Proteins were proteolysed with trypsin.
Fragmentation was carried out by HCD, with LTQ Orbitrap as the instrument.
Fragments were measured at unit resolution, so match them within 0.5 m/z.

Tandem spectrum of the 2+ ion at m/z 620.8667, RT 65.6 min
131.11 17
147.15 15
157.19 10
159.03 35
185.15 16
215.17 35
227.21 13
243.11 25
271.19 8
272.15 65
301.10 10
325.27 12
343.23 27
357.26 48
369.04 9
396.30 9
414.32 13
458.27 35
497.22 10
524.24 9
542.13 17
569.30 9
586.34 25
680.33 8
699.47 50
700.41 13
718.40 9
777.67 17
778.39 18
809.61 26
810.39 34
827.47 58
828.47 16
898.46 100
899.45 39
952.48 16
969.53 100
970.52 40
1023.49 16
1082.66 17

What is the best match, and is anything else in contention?
SALAAQLQTPIK (99%)

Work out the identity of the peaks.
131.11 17 a2
147.15 15 y1
157.19 10 ?
159.03 35 b2
185.15 16 ?
215.17 35 ?
227.21 13 ?
243.11 25 y2-NH3
271.19 8 ?
272.15 65 b3
301.10 10 ?
325.27 12 b4-H2O
343.23 27 b4
357.26 48 y3
369.04 9 ?
396.30 9 b5-H2O
414.32 13 b5 or y7++
458.27 35 y4
497.22 10 ?
524.24 9 b6-H2O
542.13 17 b6 or y10++
569.30 9 y5-NH3
586.34 25 y5
680.33 8 ?
699.47 50 y6
700.41 13 y6 iso1
718.40 9 ?
777.67 17 ?
778.39 18 ?
809.61 26 ?
810.39 34 ?
827.47 58 y7
828.47 16 y7 iso1
898.46 100 y8
899.45 39 y8 iso1
952.48 16 y9-NH3
969.53 100 y9
970.52 40 y9 iso1
1023.49 16 ?
1082.66 17 y10

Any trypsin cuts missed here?
None were missed.

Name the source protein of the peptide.
Vitellogenin 2 (vtg2, Q1MTC4), residues 97 to 108.

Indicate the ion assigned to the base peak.
Ion y8 is the peak at m/z 898.46: the last 8 residues (AQLQTPIK), charge 1+.